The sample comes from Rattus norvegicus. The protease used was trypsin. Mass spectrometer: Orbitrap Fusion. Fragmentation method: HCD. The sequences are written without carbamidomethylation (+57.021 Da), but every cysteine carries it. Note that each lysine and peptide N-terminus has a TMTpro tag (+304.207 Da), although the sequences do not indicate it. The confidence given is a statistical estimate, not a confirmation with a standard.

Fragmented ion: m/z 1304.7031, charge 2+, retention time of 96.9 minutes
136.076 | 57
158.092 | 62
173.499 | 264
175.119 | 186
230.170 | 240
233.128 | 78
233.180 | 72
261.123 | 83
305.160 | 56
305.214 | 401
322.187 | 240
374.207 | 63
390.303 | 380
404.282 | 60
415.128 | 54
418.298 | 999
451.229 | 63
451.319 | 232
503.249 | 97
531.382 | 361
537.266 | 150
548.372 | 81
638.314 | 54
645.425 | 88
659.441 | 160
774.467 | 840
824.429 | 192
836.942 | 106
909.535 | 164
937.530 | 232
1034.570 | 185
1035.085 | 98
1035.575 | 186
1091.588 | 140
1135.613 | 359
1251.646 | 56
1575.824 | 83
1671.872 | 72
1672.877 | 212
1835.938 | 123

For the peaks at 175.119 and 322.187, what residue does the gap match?
Taking the difference yields 147.068, in agreement with phenylalanine (F), residue mass 147.068.

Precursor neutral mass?
The value is 2607.392 Da, the product of (m/z − 1.00728) and 2.

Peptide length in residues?
19 residues long.

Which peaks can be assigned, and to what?
y1 +R (175.119), y2 +F (322.187), y3 +E (451.229), y6 +PYL (824.429), y9 +TPL (1135.613), b1 +L (418.298), b2 +L (531.382), b3 +Q (659.441), b4 +D (774.467), b5 +Y (937.530), y1-NH3 (158.092), y2-NH3 (305.160), a1 (390.303), a5 (909.535), internal-YP-CO (233.128), internal-YP (261.123), internal-LPY (374.207), internal-PYLE (503.249), internal-PPNLD (537.266), internal-PPNLDT (638.314), imm. Y (136.076), cleaved tag (305.214)

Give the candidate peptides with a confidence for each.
{"LLQDYPPNLDTPLPYLEFR": 0.99}

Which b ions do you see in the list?
b1, b2, b3, b4 and b5.